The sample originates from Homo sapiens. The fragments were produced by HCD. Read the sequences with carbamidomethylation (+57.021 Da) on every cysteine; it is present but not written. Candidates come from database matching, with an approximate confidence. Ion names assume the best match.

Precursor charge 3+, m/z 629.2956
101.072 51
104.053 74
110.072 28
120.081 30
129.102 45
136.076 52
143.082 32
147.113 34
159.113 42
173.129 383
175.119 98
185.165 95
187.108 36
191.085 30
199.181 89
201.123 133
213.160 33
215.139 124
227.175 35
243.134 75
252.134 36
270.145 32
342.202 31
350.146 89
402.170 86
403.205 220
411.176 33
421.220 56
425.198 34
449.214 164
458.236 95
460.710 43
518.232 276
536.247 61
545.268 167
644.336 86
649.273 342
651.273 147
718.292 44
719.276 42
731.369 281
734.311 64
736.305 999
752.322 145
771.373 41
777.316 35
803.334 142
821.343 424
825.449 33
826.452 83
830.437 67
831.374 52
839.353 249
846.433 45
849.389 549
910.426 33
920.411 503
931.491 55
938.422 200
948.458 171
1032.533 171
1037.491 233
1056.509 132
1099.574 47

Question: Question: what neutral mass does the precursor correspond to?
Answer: In daltons, 1884.865, from (m/z − 1.00728) × 3.

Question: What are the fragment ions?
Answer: 175.119 is y1 +R, 403.205 is y3 +NN, 518.232 is y4 +D, 649.273 is y5 +M, 736.305 is y6 +S, 849.389 is y7 +L, 425.198 is y7++, 948.458 is y8 +V, 350.146 is b3 +[Gln->pyro-Glu]-QTH, 449.214 is b4 +V, 536.247 is b5 +S, 651.273 is b6 +D, 752.322 is b7 +T, 839.353 is b8 +S, 938.422 is b9 +V, 1037.491 is b10 +V, 718.292 is y6-H2O, 719.276 is y6-NH3, 831.374 is y7-H2O, 734.311 is b7-H2O, 821.343 is b8-H2O, 411.176 is b8-H2O++, 920.411 is b9-H2O, 460.710 is b9-H2O++, 421.220 is a4, 910.426 is a9, 159.113 is internal VS-CO, 173.129 is internal LS-CO, 185.165 is internal VL-CO, 187.108 is internal VS, 201.123 is internal LS, 213.160 is internal VL, 101.072 is imm. Q, 104.053 is imm. M, 110.072 is imm. H

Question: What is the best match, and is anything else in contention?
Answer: [Gln->pyro-Glu]-QTHVSDTSVVLSMDNNR (firm)

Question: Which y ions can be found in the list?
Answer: y1, y3, y4, y5, y6, y7 and y8.

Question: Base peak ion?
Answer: The ion y6 accounts for m/z 736.305: the last 6 residues (SMDNNR), charge 1+.

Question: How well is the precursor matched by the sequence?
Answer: +0.7 ppm, based on a calculated m/z of 629.2951.

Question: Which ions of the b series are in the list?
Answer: b3, b4, b5, b6, b7, b8, b9 and b10.